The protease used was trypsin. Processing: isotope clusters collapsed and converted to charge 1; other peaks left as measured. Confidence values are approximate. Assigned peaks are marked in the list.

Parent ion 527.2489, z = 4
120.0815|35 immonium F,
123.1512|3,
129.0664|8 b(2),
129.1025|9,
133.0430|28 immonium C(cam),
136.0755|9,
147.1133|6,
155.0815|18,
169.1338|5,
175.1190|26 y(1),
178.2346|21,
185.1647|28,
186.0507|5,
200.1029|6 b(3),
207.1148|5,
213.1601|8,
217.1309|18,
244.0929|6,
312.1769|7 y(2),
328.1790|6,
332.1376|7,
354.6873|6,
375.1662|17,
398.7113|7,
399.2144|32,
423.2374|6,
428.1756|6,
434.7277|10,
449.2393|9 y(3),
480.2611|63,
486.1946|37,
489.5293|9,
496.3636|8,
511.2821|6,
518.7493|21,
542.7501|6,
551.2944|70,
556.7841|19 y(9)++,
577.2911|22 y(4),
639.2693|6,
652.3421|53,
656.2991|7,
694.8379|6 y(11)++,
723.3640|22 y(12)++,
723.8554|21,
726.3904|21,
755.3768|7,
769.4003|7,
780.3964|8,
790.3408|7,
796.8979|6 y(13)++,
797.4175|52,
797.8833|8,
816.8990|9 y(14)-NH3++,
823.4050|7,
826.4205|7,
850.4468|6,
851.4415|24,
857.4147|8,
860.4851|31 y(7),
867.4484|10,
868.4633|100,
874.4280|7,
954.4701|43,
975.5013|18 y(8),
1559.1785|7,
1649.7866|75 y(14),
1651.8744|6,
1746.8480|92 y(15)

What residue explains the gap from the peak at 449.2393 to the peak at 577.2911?
For a gap of 128.0518, the match is glutamine (Q), with residue mass 128.0586.

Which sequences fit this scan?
{"AGAC(cam)PGFGEFHN(deam)GLLQHHR": "99%"}